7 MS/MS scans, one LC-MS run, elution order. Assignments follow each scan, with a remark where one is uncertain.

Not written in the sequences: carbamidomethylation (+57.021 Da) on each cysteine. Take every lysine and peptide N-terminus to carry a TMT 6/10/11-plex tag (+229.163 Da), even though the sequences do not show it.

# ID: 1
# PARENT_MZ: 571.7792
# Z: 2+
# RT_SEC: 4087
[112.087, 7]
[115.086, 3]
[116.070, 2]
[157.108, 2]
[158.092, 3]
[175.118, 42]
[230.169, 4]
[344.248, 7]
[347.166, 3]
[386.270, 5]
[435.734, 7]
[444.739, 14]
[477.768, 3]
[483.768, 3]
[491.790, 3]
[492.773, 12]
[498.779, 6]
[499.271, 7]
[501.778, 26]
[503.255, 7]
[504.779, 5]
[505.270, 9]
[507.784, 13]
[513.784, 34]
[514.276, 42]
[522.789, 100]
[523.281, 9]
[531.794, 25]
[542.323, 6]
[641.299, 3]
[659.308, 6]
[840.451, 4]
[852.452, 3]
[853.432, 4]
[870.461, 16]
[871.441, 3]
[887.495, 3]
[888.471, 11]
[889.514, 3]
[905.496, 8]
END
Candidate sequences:
1. RSS[Phospho]GVGDR: fair, 65%
2. RS[Phospho]SGVGDR: speculative, 30%
Fragment annotation, assuming the first:
112.087 R-NH3 immonium
157.108 y1-H2O
158.092 y1-NH3
175.118 y1
230.169 cleaved tag
347.166 y3
386.270 b1
435.734 b7-H3PO4^2+
503.255 y5
522.789 p-H3PO4^2+
542.323 b3-H3PO4
659.308 y7-H3PO4
870.461 b7-H3PO4

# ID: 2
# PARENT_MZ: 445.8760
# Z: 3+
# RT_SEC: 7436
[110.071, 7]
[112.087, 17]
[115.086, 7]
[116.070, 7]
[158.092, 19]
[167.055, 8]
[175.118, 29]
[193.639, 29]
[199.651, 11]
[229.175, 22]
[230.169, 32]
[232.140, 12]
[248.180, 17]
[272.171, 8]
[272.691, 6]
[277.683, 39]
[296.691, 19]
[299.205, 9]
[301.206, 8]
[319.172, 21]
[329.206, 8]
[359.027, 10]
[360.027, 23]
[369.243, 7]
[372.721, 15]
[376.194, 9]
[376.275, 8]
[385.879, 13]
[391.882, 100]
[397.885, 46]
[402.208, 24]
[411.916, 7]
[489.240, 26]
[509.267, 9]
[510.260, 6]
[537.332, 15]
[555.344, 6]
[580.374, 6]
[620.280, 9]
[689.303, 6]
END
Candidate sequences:
1. RVS[Phospho]MSM[Oxidation]SGR: tentative, 55%
2. RVS[Phospho]M[Oxidation]SMSGR: speculative, 35%
3. RVSMS[Phospho]M[Oxidation]SGR: speculative, 10%
Fragment annotation, assuming the first:
112.087 R-NH3 immonium
158.092 y1-NH3
175.118 y1
193.639 b1^2+
230.169 cleaved tag
232.140 y2
277.683 b3-H3PO4^2+
319.172 y3
402.208 y4-CH4SO
489.240 y5-CH4SO
620.280 y6-CH4SO

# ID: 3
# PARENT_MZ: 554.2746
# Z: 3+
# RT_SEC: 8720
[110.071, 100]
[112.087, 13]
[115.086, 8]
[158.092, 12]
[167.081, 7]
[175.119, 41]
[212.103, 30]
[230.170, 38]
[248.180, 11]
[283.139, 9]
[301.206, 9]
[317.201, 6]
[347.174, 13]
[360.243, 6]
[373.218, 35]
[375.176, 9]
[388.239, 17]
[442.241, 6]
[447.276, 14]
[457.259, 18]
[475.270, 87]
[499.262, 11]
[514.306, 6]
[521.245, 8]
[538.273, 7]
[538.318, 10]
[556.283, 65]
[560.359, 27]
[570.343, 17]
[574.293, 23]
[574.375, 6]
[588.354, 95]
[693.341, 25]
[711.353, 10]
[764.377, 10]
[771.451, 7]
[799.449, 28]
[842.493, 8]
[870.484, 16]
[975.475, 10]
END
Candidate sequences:
1. SASLPNAHGGS[Phospho]PTR: firm, 98%
Fragment annotation:
110.071 H immonium
112.087 R-NH3 immonium
158.092 y1-NH3
175.119 y1
212.103 internal-PN
230.170 cleaved tag
283.139 internal-PNA
317.201 b1
347.174 y7-H3PO4^2+
360.243 a2
373.218 y3
388.239 b2
442.241 y4-H3PO4
447.276 a3
457.259 b3-H2O
475.270 b3
499.262 y5-H3PO4
556.283 y6-H3PO4
560.359 a4
570.343 b4-H2O
588.354 b4
693.341 y7-H3PO4
764.377 y8-H3PO4
771.451 a6
799.449 b6
842.493 a7
870.484 b7
975.475 y10-H3PO4

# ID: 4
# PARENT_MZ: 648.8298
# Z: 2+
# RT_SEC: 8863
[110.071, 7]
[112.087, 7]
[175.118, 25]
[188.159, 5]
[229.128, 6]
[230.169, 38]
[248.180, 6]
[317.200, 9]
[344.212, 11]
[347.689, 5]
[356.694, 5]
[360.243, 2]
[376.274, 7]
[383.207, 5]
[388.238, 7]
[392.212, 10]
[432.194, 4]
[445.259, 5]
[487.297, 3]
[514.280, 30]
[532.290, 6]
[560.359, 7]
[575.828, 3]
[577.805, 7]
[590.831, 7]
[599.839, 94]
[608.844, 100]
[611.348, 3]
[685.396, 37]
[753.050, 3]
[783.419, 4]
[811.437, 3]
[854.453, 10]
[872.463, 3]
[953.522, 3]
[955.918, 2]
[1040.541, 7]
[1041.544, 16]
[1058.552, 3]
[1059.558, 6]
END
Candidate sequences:
1. SAGS[Phospho]PTAAVAR: firm, 98%
Fragment annotation:
112.087 R-NH3 immonium
175.118 y1
229.128 y2-NH3
230.169 cleaved tag
317.200 b1
360.243 a2
388.238 b2
445.259 b3
487.297 y5
514.280 b4-H3PO4
599.839 p-H3PO4^2+
685.396 y7
783.419 b7-H3PO4
811.437 y9-H3PO4
854.453 b8-H3PO4
953.522 b9-H3PO4

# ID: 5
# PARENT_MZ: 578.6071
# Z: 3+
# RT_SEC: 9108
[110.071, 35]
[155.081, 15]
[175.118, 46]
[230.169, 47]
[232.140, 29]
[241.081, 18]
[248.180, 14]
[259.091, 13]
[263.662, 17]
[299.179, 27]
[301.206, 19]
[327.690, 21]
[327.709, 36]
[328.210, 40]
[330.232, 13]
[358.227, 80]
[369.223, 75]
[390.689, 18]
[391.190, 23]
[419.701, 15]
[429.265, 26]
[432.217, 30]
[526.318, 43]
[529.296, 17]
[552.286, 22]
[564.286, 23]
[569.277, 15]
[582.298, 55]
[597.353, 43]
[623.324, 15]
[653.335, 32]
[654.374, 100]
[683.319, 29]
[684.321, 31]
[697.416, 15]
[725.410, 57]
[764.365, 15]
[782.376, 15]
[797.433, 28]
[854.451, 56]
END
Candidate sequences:
1. QPAAGAEEAGSS[Phospho]PPR: good, 85%
2. QPAAGAEEAGS[Phospho]SPPR: speculative, 15%
Fragment annotation, assuming the first:
175.118 y1
230.169 cleaved tag
241.081 internal-EE-H2O
259.091 internal-EE
330.232 a1
358.227 b1
369.223 y3
526.318 b3
582.298 y6-H3PO4
597.353 b4
653.335 y7-H3PO4
654.374 b5
697.416 a6
725.410 b6
782.376 y8-H3PO4
854.451 b7

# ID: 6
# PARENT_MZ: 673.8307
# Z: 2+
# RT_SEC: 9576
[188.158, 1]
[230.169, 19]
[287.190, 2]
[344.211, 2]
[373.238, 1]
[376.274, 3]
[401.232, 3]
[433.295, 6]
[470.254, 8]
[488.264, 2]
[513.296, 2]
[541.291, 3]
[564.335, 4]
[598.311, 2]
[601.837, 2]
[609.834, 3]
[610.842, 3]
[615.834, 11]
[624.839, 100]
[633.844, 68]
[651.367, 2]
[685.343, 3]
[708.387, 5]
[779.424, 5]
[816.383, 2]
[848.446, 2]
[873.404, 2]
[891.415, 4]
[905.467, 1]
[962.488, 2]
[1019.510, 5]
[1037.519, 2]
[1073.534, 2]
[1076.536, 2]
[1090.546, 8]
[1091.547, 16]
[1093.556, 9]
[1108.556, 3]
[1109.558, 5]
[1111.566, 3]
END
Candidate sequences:
1. GGGS[Phospho]AGSMGK: firm, 99%
Fragment annotation:
230.169 cleaved tag
287.190 b1
344.211 b2
373.238 a3
376.274 y1
401.232 b3
433.295 y2
470.254 b4-H3PO4
541.291 b5-H3PO4
564.335 y3
598.311 b6-H3PO4
624.839 p-H3PO4^2+
651.367 y4
685.343 b7-H3PO4
708.387 y5
779.424 y6
816.383 b8-H3PO4
848.446 y7-H3PO4
873.404 b9-H3PO4
905.467 y8-H3PO4
962.488 y9-H3PO4

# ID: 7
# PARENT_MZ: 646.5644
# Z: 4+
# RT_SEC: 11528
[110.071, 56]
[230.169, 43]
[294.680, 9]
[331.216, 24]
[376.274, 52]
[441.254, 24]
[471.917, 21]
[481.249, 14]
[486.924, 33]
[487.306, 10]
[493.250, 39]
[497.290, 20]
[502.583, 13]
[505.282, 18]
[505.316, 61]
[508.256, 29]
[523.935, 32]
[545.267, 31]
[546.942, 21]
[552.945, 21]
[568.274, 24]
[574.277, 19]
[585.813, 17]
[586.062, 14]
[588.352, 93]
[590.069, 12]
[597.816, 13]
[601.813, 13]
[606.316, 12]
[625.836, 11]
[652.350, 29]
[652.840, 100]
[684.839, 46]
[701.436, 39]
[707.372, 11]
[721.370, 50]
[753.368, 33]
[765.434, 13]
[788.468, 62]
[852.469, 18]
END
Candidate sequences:
1. TPS[Phospho]LRDQPM[Oxidation]DHQSLM[Oxidation]EK: good, 90%
2. T[Phospho]PSLRDQPM[Oxidation]DHQSLM[Oxidation]EK: speculative, 5%
Fragment annotation, assuming the first:
110.071 H immonium
230.169 cleaved tag
331.216 b1
376.274 y1
441.254 b6-H3PO4^2+
487.306 y2-H2O
497.290 b3-H3PO4
505.282 b7-H3PO4^2+
505.316 y2
545.267 b7-H2O^2+
588.352 y3-CH4SO
652.350 y3
684.839 b10-H3PO4^2+
701.436 y4-CH4SO
753.368 b11-H3PO4^2+
765.434 y4
788.468 y5-CH4SO
852.469 y5

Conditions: Organism(s): Chlamydomonas reinhardtii. Sample conditions: method: TMT 6-plex, Q Exactive Plus. Proteins were cut into peptides with trypsin. Fragmentation = HCD.